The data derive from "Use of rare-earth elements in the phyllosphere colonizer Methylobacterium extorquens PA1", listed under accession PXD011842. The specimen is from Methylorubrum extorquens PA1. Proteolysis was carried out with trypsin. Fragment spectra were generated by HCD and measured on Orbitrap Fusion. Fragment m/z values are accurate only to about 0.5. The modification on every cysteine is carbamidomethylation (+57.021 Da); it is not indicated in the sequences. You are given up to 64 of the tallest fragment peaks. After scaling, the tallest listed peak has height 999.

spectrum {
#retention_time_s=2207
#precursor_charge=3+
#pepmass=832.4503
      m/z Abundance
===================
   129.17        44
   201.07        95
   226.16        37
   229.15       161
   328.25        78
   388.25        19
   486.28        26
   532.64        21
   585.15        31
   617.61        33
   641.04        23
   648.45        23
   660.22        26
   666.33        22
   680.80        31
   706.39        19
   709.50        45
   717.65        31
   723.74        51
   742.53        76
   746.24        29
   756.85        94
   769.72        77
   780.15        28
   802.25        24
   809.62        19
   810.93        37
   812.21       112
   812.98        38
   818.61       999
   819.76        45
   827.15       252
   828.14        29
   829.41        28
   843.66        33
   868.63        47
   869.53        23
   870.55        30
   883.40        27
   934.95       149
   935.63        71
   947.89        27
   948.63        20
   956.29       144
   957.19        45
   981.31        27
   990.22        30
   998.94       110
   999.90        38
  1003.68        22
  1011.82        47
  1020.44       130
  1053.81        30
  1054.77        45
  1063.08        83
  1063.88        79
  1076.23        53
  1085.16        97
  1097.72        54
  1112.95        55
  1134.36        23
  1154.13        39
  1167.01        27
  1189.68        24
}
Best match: LSGVAGVTAPRLDLERSATGSGGAPR
Assignment confidence: about even, 60%
Neutral mass: 2494.329 Da
Fragment matches: y(5)^2+ 229.15, y(17)^2+ 870.55, y(19)^2+ +TA 956.29, b(2) +LS 201.07, b(16)^2+ 818.61, b(21)^2+ 1020.44